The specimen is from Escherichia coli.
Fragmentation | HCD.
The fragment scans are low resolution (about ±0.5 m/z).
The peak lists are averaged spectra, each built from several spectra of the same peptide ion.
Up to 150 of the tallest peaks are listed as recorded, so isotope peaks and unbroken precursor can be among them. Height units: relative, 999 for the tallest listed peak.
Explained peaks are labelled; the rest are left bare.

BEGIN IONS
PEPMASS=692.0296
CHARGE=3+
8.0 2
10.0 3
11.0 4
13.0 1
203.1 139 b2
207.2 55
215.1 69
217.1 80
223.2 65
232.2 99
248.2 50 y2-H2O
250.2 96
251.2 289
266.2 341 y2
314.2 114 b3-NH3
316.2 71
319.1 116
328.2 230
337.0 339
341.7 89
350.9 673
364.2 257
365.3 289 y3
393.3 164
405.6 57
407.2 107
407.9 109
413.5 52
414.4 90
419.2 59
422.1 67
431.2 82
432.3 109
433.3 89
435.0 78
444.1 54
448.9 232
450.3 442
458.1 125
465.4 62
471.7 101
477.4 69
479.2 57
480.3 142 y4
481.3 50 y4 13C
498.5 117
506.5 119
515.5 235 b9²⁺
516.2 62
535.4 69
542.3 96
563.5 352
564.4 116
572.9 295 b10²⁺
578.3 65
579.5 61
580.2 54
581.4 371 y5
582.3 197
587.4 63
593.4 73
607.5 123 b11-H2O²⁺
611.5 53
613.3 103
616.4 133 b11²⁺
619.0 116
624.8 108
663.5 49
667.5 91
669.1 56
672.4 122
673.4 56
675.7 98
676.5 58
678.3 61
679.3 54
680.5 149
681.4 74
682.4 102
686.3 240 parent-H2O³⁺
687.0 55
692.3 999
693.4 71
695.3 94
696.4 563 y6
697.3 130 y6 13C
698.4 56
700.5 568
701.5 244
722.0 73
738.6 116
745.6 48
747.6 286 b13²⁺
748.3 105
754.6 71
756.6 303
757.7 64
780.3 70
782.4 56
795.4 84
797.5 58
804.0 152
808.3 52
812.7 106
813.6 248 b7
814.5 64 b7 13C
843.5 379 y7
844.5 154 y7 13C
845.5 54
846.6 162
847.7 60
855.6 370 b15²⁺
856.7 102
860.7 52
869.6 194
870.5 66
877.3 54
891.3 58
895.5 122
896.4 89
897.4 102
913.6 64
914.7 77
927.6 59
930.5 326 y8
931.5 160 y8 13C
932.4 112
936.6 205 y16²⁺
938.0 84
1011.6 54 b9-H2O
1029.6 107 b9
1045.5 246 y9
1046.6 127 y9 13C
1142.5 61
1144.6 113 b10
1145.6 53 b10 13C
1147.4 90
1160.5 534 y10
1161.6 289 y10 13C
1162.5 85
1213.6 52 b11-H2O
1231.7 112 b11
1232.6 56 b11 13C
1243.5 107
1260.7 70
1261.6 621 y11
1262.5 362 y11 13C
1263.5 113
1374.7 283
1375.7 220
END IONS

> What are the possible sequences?
SDKIIHL[Label:13C(6)]TDDSFDTDVL[Label:13C(6)]K
Est. probability: 0.99

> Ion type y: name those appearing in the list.
y2, y3, y4, y5, y6, y7, y8, y9, y10, y11 and y16.